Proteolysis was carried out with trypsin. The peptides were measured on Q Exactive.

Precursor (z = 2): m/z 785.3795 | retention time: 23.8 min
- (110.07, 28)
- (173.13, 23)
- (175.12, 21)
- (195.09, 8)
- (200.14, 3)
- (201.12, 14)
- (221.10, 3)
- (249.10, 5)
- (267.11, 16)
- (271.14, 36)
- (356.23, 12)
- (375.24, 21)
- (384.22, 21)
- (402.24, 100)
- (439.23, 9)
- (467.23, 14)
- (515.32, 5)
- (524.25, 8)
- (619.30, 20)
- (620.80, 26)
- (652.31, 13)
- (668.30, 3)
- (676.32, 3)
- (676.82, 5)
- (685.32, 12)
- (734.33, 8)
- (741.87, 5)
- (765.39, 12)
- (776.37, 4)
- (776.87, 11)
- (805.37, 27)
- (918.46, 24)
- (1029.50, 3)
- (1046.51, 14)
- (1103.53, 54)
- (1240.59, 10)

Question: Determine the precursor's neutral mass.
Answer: Applying (m/z − 1.00728) × 2 yields 1568.744 Da.

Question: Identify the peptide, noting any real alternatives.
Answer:
1. SIEHGQLADEDTVR: 0.99

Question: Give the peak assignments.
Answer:
* 110.07 = H immonium
* 173.13 = a_2
* 175.12 = y_1
* 195.09 = internal HG
* 201.12 = b_2
* 249.10 = internal EH-H2O
* 267.11 = internal EH
* 375.24 = y_3
* 439.23 = a_4
* 467.23 = b_4
* 524.25 = b_5
* 619.30 = y_5
* 620.80 = y_11++
* 652.31 = b_6
* 676.32 = y_12-H2O++
* 685.32 = y_12++
* 734.33 = y_6
* 741.87 = y_13++
* 765.39 = b_7
* 776.37 = parent-H2O++
* 776.87 = parent-NH3++
* 805.37 = y_7
* 918.46 = y_8
* 1029.50 = y_9-NH3
* 1046.51 = y_9
* 1103.53 = y_10
* 1240.59 = y_11

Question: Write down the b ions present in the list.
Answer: b2, b4, b5, b6 and b7.

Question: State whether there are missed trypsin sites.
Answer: None present.

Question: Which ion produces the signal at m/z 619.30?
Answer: Ion: y_5. m/z: 619.30. Corresponds to the last 5 residues (EDTVR), charge 1+.